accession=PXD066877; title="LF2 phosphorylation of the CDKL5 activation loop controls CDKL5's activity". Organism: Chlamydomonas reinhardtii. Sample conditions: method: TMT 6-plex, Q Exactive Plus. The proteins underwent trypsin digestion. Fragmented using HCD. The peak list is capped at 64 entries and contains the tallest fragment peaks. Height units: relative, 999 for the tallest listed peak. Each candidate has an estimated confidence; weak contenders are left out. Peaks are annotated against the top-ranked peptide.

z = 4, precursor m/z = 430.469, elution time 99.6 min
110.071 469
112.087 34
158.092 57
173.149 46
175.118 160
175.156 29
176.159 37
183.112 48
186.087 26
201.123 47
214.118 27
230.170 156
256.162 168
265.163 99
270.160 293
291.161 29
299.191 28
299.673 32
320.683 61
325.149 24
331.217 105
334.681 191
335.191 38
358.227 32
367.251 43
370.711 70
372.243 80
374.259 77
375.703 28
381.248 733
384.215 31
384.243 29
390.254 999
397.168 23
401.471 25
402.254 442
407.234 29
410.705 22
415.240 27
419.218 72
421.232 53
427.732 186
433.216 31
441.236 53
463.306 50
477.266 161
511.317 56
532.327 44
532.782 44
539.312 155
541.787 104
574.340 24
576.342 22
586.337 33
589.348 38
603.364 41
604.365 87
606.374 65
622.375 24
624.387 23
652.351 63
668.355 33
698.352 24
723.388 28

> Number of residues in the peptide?
13 residues in total.

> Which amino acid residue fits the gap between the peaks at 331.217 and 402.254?
With a residue mass of 71.037, alanine (A) matches the gap of 71.037.

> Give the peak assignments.
m/z 110.071: imm(H)
m/z 402.254: b2
m/z 270.160: b3++
m/z 334.681: b4++
m/z 427.732: y8-H3PO4++
m/z 477.266: y9-H3PO4++
m/z 175.118: y1
m/z 230.170: intact tag
m/z 539.312: b3
m/z 331.217: b1
m/z 541.787: y10-H3PO4++
m/z 265.163: y4++
m/z 374.259: a2
m/z 370.711: y7-H3PO4++
m/z 158.092: y1-NH3
m/z 511.317: a3
m/z 441.236: b6++
m/z 335.191: y6-H3PO4++
m/z 112.087: imm(R-NH3)
m/z 668.355: b4
m/z 299.673: y5-H3PO4++
m/z 384.215: b5++
m/z 384.243: b2-H2O
m/z 415.240: y3-NH3
m/z 214.118: int. VN
m/z 186.087: int. NA

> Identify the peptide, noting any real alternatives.
[TMT6plex]-TAHEVNAAS[Phospho]PTRR
Reliability: 90%
Close rivals: [TMT6plex]-TAHEVNAASPT[Phospho]RR, probability 5%

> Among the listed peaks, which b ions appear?
b1, b2, b3, b4, b5 and b6.

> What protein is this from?
Cilia- and flagella-associated protein 77 (CFAP77, A8IB22), residues 121 to 133 (shared; other genes: 1).